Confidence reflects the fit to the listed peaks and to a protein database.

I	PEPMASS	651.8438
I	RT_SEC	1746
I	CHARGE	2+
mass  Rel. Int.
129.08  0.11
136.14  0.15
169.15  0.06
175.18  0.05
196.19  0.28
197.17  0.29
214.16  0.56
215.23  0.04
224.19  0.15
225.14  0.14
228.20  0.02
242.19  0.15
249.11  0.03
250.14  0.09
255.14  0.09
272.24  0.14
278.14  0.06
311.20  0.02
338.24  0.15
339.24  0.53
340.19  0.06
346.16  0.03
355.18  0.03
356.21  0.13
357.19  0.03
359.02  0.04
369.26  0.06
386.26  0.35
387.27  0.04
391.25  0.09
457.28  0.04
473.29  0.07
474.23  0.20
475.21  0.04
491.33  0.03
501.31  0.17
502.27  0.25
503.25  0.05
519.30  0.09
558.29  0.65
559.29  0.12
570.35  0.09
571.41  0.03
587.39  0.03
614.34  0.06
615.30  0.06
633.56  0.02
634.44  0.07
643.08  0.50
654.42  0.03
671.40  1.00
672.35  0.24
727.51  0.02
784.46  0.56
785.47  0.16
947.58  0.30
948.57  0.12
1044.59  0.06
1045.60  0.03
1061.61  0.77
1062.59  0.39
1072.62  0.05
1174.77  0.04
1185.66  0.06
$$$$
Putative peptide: QINYILGDNPR, 99%
Formula: C57H91N17O18
Monoisotopic mass: 1301.6728 Da
Mass error: +0.2 ppm
Matched intensity: 80%
Source protein: Glucanase (Ccel_0734, B8I7V6)
Protein positions: 403-413
Protein's organism: Ruminiclostridium cellulolyticum
Measured neutral mass: 1301.673 Da
Order not fixed by the main ion series: G7-D8
Fragment annotation:
mz,ion
671.40,y6
1061.61,y9
558.29,y5
784.46,y7
214.16,a2
339.24,b3-NH3
643.08,parent-H2O++
1062.59,y9 isotope
386.26,y3
947.58,y8
502.27,b4-NH3
672.35,y6 isotope
474.23,y8++
501.31,y4 or b4-H2O
136.14,immonium Y
242.19,b2
338.24,b3-H2O
224.19,b2-H2O
272.24,y2
356.21,b3
948.57,y8 isotope
559.29,y5 isotope
255.14,y2-NH3
519.30,b4
369.26,y3-NH3
614.34,b5-H2O
1044.59,y9-NH3
503.25,b4-NH3 isotope
175.18,y1
1174.77,y10
387.27,y3 isotope
1045.60,y9-NH3 isotope
654.42,y6-NH3
357.19,b3 isotope
491.33,a4
727.51,b6-H2O

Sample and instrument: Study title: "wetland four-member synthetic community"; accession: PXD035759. Experimental condition: organism: Ruminiclostridium cellulolyticum + Desulfovibrio vulgaris + Methanospirillum hungatei + Methanosaeta concilii; strain: H10 + Hildenborough + JF-1 + GP6; material: cells (quad-culture cell pellet); medium: modified VM medium with 10 g/L cellulose. The peptides come from proteins digested with trypsin. Spectra were recorded on LTQ Orbitrap Elite using HCD fragmentation. Fragment masses are of low resolution, good to about 0.5 m/z.